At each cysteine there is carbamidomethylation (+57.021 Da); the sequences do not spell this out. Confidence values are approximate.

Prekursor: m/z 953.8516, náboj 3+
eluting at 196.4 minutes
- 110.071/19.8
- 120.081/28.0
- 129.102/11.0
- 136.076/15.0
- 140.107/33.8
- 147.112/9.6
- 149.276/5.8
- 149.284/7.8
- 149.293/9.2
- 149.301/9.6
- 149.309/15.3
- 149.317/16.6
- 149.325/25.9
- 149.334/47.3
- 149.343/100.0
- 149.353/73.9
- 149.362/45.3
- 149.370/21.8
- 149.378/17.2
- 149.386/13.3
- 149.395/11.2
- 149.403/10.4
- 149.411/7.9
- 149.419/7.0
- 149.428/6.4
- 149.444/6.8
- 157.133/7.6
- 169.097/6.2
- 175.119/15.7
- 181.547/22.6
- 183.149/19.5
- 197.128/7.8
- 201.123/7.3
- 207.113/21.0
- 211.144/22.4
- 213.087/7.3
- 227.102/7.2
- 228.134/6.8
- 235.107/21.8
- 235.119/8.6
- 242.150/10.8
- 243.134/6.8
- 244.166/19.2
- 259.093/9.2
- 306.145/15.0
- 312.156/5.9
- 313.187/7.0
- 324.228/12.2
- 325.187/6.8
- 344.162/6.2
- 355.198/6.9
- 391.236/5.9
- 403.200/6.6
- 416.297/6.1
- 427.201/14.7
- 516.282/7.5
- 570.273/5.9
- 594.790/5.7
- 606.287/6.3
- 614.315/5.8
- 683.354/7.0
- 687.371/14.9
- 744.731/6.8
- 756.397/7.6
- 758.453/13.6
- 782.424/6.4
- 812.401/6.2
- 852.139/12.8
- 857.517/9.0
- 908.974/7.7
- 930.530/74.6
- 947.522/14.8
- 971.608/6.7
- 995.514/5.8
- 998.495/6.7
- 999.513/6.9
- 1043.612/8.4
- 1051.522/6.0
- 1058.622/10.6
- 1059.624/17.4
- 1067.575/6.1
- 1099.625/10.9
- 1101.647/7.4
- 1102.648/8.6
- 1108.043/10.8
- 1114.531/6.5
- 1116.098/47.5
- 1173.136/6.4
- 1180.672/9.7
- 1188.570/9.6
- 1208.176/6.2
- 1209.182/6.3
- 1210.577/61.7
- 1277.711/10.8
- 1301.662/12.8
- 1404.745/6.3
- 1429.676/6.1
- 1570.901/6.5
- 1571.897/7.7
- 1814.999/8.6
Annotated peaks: y7 = 930.530; y18 2+ = 1116.098; imm F = 120.081; b2 = 235.107; a2 = 207.113; imm H = 110.071; y2 = 244.166; b3 = 306.145; imm Y = 136.076; int PYIK(prop)E = 687.371; y21 3+ = 852.139; int PIL = 324.228; y1-H2O = 129.102; y21 2+ = 1277.711; y9 = 1180.672; y1 = 147.112; y8 = 1043.612; b16 2+ = 908.974; b5 = 516.282; y3-H2O = 355.198; b4 = 403.200; b13 = 1404.745; y17 2+ = 1067.575
Proposed peptide: SFAPILPHLAEEVFQHIPYIK(prop)EPK
How sure: leaning, 80%
Other contenders: another sequence or form, doubtful, 20%
Measured neutral mass: 2858.533 Da

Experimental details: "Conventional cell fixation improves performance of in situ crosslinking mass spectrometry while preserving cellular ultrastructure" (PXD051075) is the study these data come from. Organisms in this study: Escherichia coli and Homo sapiens. The sample was digested using trypsin. Recorded with HCD fragmentation (instrument: Orbitrap Eclipse).